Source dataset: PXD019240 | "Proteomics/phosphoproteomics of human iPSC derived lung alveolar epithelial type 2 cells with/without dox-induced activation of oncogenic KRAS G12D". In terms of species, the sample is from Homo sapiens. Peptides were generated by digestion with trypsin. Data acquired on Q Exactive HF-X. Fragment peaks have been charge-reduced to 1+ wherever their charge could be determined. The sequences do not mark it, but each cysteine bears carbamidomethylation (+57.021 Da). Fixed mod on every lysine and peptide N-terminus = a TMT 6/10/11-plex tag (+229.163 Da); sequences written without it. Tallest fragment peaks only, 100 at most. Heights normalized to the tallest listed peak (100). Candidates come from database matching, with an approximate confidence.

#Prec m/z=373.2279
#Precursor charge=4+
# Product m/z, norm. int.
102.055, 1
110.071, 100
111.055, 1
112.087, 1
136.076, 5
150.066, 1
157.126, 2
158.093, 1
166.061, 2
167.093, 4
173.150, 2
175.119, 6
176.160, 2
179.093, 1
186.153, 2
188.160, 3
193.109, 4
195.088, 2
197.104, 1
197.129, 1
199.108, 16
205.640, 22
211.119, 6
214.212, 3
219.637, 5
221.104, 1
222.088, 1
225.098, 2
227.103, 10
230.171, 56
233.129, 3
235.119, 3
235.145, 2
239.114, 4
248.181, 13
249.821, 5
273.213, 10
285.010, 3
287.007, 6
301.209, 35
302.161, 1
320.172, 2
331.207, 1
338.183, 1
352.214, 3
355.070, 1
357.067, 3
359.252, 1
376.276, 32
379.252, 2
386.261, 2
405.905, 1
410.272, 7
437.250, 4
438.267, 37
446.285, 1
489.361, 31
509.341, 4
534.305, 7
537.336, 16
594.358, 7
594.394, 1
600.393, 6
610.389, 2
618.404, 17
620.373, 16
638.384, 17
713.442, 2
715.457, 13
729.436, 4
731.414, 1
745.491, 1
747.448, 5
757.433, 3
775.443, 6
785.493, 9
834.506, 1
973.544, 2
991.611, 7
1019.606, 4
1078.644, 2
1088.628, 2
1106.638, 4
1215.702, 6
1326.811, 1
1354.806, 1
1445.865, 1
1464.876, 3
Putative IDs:
1) AHVTHPELK (prob. 99%)
Modifications: only the fixed ones
Chemical formula: C62[13C]8H114N16[15N]2O17
Mass error: +0.4 ppm
Share of listed intensity explained: 71%
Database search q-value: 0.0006
From protein: Ribosome biogenesis protein NSA2 homolog (NSA2, O95478)
Protein positions: 181-189
Protein's organism: Homo sapiens
Precursor neutral mass: 1488.882 Da
Residues whose order the peaks leave open: none
What each peak is:
ion	m/z
imm E	102.055
imm H	110.071
int PE-CO	199.108
int TH-CO	211.119
b2(2+)	219.637
int TH-H2O	221.104
int PE	227.103
whole tag	230.171
int HP	235.119
int TH	239.114
a1	273.213
b1	301.209
int HVT-H2O	320.172
int HVT	338.183
y1-NH3	359.252
y1	376.276
a2	410.272
b2	438.267
y2	489.361
a3	509.341
b3	537.336
y3-H2O	600.393
a4	610.389
y3	618.404
b4-H2O	620.373
b4	638.384
y4	715.457
a5	747.448
b5-H2O	757.433
b5	775.443
y5-H2O	834.506